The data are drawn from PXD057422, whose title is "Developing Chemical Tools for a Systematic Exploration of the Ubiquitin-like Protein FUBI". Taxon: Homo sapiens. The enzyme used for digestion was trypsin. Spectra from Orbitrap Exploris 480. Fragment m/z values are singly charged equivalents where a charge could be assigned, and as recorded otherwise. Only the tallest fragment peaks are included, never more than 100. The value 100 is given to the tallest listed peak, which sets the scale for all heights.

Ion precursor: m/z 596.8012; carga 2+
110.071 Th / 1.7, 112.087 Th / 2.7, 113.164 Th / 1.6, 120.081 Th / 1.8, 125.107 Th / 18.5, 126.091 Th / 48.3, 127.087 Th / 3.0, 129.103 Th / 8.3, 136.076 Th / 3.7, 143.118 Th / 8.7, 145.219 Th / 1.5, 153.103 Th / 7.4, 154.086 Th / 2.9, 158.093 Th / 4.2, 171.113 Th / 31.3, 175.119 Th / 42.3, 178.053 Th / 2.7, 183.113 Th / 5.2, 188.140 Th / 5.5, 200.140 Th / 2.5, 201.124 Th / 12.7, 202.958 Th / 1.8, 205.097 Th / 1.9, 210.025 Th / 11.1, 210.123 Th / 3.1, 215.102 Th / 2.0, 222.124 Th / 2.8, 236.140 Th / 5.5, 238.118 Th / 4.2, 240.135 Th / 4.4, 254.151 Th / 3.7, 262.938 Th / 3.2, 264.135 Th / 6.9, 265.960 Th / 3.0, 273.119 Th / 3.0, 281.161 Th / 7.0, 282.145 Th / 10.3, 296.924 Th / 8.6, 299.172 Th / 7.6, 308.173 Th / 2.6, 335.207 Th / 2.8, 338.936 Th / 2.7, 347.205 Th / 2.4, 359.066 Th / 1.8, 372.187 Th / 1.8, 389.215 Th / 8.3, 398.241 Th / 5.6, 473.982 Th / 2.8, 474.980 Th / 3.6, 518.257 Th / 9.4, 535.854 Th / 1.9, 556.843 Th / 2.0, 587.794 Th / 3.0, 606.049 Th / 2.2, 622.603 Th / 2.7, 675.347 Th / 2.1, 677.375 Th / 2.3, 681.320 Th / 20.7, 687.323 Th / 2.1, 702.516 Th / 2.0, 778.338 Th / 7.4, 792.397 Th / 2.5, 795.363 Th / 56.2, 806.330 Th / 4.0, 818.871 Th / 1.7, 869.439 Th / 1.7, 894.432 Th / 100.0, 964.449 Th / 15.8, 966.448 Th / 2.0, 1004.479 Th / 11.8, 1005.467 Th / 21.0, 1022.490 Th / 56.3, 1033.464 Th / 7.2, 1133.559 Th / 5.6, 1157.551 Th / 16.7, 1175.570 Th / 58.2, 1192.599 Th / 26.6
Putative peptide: [Acetyl]-KQVNYEVDR
Confidence: 0.90
Elemental formula: C51H81N15O18; Theoretical neutral mass: 1191.5884 Da; Mass error: -0.5 ppm; Share of listed intensity explained: 58%; Protein: Acetyl-CoA carboxylase 1 (ACACA, Q13085); Protein positions: 1338-1346; Organism: Homo sapiens; Order taken from the database: V7-D8
Peak annotations:
  894.432 y7
  1022.490 y8
  795.363 y6
  175.119 y1
  171.113 b1
  1192.599 parent
  1005.467 y8-17
  681.320 y5
  1004.479 y8-18
  282.145 b2-17
  518.257 y4
  143.118 a1
  389.215 y3
  299.172 b2
  778.338 y6-17
  281.161 b2-18
  398.241 b3
  158.093 y1-17
  136.076 Y immonium
  273.119 y2-17
  587.794 parent-18^2
  112.087 R-17 immonium
  675.347 b5
  215.102 int. VD
  372.187 y3-17